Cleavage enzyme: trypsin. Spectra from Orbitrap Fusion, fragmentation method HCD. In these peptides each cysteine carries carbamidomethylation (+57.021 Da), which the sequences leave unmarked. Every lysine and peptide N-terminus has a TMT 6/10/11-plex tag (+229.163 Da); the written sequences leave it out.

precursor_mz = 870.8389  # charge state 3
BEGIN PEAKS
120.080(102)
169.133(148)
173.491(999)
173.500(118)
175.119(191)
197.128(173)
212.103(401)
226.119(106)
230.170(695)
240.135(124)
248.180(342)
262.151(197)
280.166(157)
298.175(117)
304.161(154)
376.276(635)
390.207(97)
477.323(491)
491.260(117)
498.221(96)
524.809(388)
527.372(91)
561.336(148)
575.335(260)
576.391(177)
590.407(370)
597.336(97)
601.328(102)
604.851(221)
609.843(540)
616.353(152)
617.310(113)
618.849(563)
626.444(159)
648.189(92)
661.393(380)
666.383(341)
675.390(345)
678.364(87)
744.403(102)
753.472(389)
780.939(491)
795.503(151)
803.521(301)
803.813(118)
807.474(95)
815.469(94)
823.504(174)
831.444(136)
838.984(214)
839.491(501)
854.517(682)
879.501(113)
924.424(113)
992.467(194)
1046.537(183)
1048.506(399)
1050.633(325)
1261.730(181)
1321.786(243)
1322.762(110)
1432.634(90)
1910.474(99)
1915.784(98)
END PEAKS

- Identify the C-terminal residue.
  Lysine (K).

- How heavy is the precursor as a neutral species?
  2609.495 Da, where the mass equals 3 times (m/z − 1.00728).

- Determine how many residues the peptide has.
  A total of 20 residues.

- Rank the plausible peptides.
  #1 RTPAPAPQTSLPNPVTYLTK, 99%

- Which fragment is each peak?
  y1 at 376.276, y2 at 477.323, y3 at 590.407, y4 at 753.472, y5 at 854.517, y7 at 1050.633, y9 at 1261.730, b6 at 823.504, b8++ at 524.809, b9++ at 575.335, b10++ at 618.849, b11++ at 675.390, b13++ at 780.939, b10-H2O++ at 609.843, b11-H2O++ at 666.383, a6 at 795.503, int(APA) at 240.135, int(SLP-H2O) at 280.166, int(SLP) at 298.175, tag ion at 230.170

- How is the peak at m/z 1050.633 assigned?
  Assignment for m/z 1050.633: y7, i.e. the last 7 residues (PVTYLTK), charge 1+.